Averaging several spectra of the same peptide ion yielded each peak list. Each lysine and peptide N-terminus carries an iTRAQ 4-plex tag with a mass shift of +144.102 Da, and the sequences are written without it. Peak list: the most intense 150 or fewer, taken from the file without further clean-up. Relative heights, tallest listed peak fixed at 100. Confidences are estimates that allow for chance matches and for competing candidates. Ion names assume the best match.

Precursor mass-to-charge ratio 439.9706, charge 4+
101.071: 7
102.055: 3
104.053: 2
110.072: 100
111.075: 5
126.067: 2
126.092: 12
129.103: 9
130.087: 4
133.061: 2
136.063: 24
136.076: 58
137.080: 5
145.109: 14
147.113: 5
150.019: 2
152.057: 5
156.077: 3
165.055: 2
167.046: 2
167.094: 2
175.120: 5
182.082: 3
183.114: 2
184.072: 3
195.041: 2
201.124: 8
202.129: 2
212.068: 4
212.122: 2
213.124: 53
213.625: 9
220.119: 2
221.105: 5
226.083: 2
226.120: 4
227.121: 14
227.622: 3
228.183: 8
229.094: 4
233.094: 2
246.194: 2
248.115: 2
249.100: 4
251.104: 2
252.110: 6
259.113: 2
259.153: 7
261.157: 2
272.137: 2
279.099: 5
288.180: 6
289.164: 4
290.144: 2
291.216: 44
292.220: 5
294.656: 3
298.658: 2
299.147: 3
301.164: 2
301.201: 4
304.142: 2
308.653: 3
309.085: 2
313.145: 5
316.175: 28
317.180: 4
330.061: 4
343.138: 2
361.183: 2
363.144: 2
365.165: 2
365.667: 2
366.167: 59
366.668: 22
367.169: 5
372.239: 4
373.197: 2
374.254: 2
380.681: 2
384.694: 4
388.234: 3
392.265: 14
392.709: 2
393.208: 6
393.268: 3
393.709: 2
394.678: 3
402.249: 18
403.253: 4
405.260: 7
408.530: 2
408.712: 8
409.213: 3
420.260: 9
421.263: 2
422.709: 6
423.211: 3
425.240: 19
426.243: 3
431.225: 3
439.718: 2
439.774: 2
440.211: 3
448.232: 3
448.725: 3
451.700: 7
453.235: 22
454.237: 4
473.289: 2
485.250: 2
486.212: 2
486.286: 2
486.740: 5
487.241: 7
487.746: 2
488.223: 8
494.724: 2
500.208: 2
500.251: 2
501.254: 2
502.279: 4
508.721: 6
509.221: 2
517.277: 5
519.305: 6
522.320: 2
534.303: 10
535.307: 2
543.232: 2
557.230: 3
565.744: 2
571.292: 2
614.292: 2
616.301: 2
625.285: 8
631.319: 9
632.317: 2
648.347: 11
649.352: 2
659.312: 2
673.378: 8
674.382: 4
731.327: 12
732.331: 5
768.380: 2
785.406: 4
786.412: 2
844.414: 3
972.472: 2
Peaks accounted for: 101.071 Q immonium, 102.055 E immonium, 110.072 H immonium, 111.075 H immonium isotope, 136.076 Y immonium, 137.080 Y immonium isotope, 145.109 intact tag, 227.121 b4++, 227.622 b4++ isotope, 229.094 internal-NN, 251.104 internal-YD-CO, 252.110 internal-HN, 259.153 b2, 279.099 internal-YD, 288.180 a3, 291.216 y1, 292.220 y1 isotope, 308.653 b5++, 316.175 b3, 317.180 b3 isotope, 361.183 y10++++, 366.167 b6++, 366.668 b6++ isotope, 367.169 b6++ 2nd isotope, 384.694 y5-NH3++, 393.208 y5++, 393.709 y5++ isotope, 402.249 y2-H2O, 403.253 y2-H2O isotope, 408.530 b10+++, 420.260 y2, 421.263 y2 isotope, 422.709 b7++, 423.211 b7++ isotope, 425.240 a4, 426.243 a4 isotope, 448.232 y6-H2O++, 448.725 y6-NH3++, 453.235 b4, 454.237 b4 isotope, 486.740 b8++, 500.251 y11+++, 517.277 y3-NH3, 534.303 y3, 535.307 y3 isotope, 571.292 y8++, 616.301 b5, 631.319 y4-NH3, 632.317 y4-NH3 isotope, 648.347 y4, 649.352 y4 isotope, 731.327 b6, 732.331 b6 isotope, 768.380 y5-NH3, 785.406 y5, 786.412 y5 isotope, 844.414 b7, 972.472 b8
Peptide: GGGHYDIQHNNEK (0.99)
Formula: C69[13C]6H113N23[15N]2O24
Monoisotopic mass: 1755.8532 Da
Share of listed intensity explained: 60%
Backbone bonds with an ion: 11 of 12
Stretches of unproven order: G1-G2

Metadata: Species sampled: Plasmodium falciparum. Fragmented by HCD.